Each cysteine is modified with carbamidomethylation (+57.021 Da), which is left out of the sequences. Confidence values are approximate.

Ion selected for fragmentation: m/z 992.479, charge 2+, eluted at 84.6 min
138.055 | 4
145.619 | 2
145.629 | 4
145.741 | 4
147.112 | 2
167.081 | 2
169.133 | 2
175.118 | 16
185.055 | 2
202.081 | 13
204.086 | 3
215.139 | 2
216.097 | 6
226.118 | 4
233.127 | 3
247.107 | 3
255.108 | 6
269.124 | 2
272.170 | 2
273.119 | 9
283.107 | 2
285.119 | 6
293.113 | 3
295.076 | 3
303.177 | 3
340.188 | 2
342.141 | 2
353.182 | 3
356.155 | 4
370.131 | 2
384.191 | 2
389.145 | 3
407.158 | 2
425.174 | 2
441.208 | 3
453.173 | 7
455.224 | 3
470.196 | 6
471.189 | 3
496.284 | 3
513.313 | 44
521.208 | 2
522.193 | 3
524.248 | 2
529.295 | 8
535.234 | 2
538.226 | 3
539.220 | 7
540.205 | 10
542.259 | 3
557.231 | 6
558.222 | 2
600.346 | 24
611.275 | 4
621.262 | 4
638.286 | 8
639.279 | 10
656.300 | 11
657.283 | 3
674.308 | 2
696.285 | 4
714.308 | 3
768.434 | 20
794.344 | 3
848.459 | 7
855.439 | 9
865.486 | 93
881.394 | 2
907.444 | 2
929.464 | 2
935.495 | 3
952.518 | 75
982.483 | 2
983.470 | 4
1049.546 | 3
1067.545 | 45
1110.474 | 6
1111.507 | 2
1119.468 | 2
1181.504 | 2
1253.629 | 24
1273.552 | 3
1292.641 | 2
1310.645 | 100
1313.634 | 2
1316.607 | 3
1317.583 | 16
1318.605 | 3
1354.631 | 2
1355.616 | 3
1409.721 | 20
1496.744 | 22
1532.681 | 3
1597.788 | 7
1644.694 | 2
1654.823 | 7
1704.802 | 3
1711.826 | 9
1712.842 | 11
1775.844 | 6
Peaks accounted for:
175.12,y1
185.06,b2-NH3
202.08,b2
216.10,SAG internal
255.11,b3-H2O
273.12,b3
303.18,y2
353.18,SPPA internal
370.13,b5-NH3
389.15,WDS internal
470.20,b6-H2O
496.28,y4-NH3
513.31,y4
557.23,b7-H2O
600.35,y5
656.30,b8-H2O
657.28,b8-NH3
674.31,b8
714.31,b9-NH3
768.43,y7
848.46,y8-NH3
865.49,y8
935.50,y9-NH3
952.52,y9
983.47,precursor-H2O^2
1067.55,y10
1119.47,b12
1253.63,y11
1292.64,y12-H2O
1310.65,y12
1409.72,y13
1496.74,y14
1597.79,y15
1654.82,y16
1711.83,y17
1712.84,y17 13C
Suggested sequence: NSAGGTSVGWDSPPASPLQR
ID confidence: very strong, 99%
Runners-up: none
Mods: none
Elemental formula: C84H130N26O30
Explained intensity: 72%
Protein's organism: Mus musculus
Precursor neutral mass: 1982.943 Da
Residues whose order the peaks leave open: N1-S2, P14-A15, P17-L18

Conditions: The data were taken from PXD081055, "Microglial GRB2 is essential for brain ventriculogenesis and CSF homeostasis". The sample under study is from Mus musculus. Sample details: material: whole brain; genotype: wild type (Grb2 fl/fl control). The peptides come from proteins digested with trypsin. The peptide ions were fragmented by HCD; the mass spectrometer was Q Exactive Plus.